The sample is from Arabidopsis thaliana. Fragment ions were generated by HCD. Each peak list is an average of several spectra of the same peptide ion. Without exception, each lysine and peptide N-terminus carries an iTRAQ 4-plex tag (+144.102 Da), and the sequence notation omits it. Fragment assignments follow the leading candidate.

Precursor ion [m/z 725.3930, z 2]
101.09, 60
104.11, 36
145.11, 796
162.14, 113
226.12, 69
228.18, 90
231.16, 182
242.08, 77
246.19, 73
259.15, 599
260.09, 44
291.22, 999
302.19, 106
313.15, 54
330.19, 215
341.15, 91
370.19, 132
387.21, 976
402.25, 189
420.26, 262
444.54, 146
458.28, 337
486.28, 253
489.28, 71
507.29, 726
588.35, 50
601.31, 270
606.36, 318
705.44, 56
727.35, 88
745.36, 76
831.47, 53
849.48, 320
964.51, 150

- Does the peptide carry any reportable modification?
  Yes, record deamidation on N5.

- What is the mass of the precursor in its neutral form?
  The value is 1448.771 Da, the product of (m/z − 1.00728) and 2.

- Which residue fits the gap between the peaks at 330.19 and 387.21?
  The gap equals 57.02 and corresponds to glycine (G), which has a residue mass of 57.02.

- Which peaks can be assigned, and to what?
  145.11 [cleaved tag] | 231.16 [a1] | 242.08 [int. N[+0.9840]GS-H2O] | 259.15 [b1] | 260.09 [int. N[+0.9840]GS] | 291.22 [y1] | 302.19 [a2] | 330.19 [b2] | 370.19 [b3-NH3] | 387.21 [b3] | 402.25 [y2-H2O] | 420.26 [y2] | 458.28 [a4] | 486.28 [b4] | 489.28 [y3-H2O] | 507.29 [y3] | 588.35 [y4-H2O] | 601.31 [b5] | 606.36 [y4] | 727.35 [b7-H2O] | 745.36 [b7] | 831.47 [y7-H2O] | 849.48 [y7] | 964.51 [y8]

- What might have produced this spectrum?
  NAGVN[+0.9840]GSVVSEK [0.99]

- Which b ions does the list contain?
  b1, b2, b3, b4, b5 and b7.

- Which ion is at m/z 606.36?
  m/z 606.36 is assigned as y4, that is, the last 4 residues (VSEK), charge 1+.

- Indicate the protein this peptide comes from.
  Chaperonin 60 subunit beta 1, chloroplastic (CPN60B1, P21240), residues 513 to 524 (shared; other genes: 2).

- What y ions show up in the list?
  y1, y2, y3, y4, y7 and y8.